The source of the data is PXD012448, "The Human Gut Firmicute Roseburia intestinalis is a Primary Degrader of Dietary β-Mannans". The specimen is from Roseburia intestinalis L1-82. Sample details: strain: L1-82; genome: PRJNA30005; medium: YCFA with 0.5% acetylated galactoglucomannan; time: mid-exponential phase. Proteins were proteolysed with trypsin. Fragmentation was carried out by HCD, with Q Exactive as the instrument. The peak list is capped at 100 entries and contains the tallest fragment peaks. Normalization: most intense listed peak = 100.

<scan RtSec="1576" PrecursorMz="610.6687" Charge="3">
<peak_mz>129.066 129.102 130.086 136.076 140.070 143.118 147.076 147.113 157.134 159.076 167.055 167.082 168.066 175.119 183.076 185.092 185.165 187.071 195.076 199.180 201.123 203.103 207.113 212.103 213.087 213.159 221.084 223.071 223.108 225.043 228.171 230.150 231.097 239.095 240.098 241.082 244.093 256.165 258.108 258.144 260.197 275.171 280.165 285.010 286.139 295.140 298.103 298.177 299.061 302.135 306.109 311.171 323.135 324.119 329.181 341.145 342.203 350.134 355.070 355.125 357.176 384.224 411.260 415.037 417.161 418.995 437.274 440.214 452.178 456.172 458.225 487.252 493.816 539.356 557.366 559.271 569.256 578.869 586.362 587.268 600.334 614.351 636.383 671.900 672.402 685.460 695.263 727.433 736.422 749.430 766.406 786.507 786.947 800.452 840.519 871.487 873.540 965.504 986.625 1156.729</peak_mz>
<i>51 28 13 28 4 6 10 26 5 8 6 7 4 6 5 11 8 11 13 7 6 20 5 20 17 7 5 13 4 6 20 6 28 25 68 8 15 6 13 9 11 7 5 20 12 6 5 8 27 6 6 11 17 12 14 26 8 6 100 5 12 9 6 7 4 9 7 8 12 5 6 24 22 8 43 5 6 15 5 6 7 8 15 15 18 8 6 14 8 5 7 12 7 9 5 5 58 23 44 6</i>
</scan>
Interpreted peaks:
y1 147.113
y2 260.197
y5 557.366
y6 685.460
y7 786.507
y8 873.540
y8^2 437.274
y9 986.625
y9^2 493.816
y11 1156.729
y11^2 578.869
y12^2 636.383
y13^2 671.900
y14^2 736.422
y15^2 786.947
b2 258.108
y1-H2O 129.102
y1-NH3 130.086
y5-H2O 539.356
b2-H2O 240.098
b2-NH3 241.082
b3-H2O 341.145
internal ADG 244.093
internal PSL-H2O 280.165
internal DGI 286.139
internal PSL 298.177
internal TEA 302.135
internal ADGI 357.176
internal PSLI 411.260
internal TEAD 417.161
y13^2 13C 672.402
Rank 1: EQTEADGIISTKPSLIK, 0.99
Mods: none
Elemental formula: C79H136N20O29
Calculated monoisotopic mass: 1828.9782 Da
Precursor mass error: +3.3 ppm
Backbone bonds with an ion: 12 of 16
Protein match: Glycerol uptake operon antiterminator regulatory protein (glpP, C7GAT0)
Position in protein: 82-98
Residues whose order the peaks leave open: E1-Q2, G7-I8, P13-L15